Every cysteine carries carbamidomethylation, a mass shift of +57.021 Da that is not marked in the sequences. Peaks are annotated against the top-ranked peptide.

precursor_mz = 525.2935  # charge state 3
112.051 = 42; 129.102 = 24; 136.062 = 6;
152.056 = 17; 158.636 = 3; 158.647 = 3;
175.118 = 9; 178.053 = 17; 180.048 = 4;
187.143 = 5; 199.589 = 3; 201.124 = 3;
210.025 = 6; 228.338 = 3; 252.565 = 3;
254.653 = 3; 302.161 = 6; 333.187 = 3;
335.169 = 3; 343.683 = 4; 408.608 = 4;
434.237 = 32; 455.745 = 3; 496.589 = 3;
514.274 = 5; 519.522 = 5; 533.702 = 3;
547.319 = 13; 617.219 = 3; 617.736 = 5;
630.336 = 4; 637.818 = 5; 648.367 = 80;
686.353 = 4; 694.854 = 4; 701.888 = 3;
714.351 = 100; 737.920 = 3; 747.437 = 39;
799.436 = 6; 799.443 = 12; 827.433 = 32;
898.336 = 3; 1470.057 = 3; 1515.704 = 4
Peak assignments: 175.118 -> y1, 201.124 -> b2, 333.187 -> y3, 434.237 -> y4, 514.274 -> b9(2+), 547.319 -> y5, 648.367 -> y6, 686.353 -> a6, 714.351 -> b6, 747.437 -> y7, 799.443 -> a7, 827.433 -> b7
Best hit: VTRDNQIVTLTASR
Confidence: high
Modifications: none | Formula: C65H116N22O23 | Monoisotopic mass: 1572.8584 Da | Error: +0.2 ppm | Intensity explained: 61% | Species: Escherichia coli | Residues the ladder does not order: V1-T2, R3-Q6, A12-S13

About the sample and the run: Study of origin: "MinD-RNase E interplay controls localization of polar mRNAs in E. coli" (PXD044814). Species sampled: Escherichia coli. Recorded for this sample: strain: chi1488 (minicell-producing); material: minicells (cell poles); extract: anti-GFP pull-down of MS2-GFP-bound RNA, on-bead tryptic digest. Peptides were generated by digestion with trypsin. Data acquired on Q Exactive Plus. Fragment peaks have been charge-reduced to 1+ wherever their charge could be determined.